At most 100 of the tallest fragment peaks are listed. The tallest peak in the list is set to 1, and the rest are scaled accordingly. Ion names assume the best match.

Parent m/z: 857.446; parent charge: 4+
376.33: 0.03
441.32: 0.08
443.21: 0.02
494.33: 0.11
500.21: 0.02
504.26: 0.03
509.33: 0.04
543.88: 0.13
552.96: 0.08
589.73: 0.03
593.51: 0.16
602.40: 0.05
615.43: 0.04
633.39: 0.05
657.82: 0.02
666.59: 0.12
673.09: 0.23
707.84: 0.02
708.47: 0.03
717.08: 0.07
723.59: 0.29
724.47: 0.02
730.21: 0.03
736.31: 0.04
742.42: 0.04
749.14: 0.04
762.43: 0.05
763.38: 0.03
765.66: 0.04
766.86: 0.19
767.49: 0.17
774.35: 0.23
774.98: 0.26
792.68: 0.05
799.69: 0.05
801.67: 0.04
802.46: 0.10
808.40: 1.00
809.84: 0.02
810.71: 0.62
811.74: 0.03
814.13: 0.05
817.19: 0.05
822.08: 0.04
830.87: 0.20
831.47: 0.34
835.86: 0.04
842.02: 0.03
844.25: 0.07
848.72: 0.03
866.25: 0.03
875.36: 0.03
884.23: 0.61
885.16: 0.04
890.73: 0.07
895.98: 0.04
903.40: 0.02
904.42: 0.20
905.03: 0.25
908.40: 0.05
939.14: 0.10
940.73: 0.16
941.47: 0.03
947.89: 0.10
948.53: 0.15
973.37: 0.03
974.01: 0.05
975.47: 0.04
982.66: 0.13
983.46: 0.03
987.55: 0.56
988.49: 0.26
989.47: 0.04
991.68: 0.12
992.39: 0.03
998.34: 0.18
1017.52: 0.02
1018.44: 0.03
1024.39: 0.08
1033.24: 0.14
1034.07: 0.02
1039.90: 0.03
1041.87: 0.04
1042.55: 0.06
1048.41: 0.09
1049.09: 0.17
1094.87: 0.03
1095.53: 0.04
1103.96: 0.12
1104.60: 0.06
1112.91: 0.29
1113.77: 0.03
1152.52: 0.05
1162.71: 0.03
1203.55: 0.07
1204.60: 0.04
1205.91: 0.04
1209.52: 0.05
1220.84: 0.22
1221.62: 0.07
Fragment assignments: y1+ 376.33, y6++ 494.33, y2+ 504.26, b7++ 552.96, y3+ 633.39, b9++ 666.59, y7++ 673.09, y8++ 723.59, y4+ 762.43, y4+ isotope 763.38, y9++ 766.86, b11++ or a4+ 774.35, b4+ 802.46, y10++ 810.71, b12++ 830.87, y11++ 884.23, b5+ 903.40, b13++ 904.42, b14-H2O++ 939.14, y12++ 940.73, b14++ 947.89, b15-H2O++ 982.66, y6+ 987.55, y6+ isotope 988.49, b15++ 991.68, y13++ 998.34, b6+ 1017.52, b16-H2O++ 1033.24, y14++ 1048.41, b7+ 1104.60, y15++ 1112.91, b8+ 1203.55, b8+ isotope 1204.60, b17++ 1220.84
Possible sequences:
1. [TMT6plex]-HFC[Carbamidomethyl]QTNSVQTDLFSSTK[TMT6plex]PQEEQK[TMT6plex] [confident, 99%]
Modified residues: a TMT 6/10/11-plex tag on the N-terminus, carbamidomethylation on C3, a TMT 6/10/11-plex tag on K17 and a TMT 6/10/11-plex tag on K23
Molecular formula: C140[13C]12H239N36[15N]3O48S
Protein's organism: Homo sapiens

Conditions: Organism(s): Homo sapiens. Experimental condition: run type: fraction series; strain: Jurkat; material: cells; health: T-cell acute lymphoblastic leukemia cell line; time: 4 hours; tmt channels: vehicle (DMSO) x3, ALV1 1 µM, ALV2 1 µM; fraction: 3. Digest: trypsin. Instrument and fragmentation method: Orbitrap Fusion Lumos, CID. The fragment scans are low resolution (about ±0.5 m/z).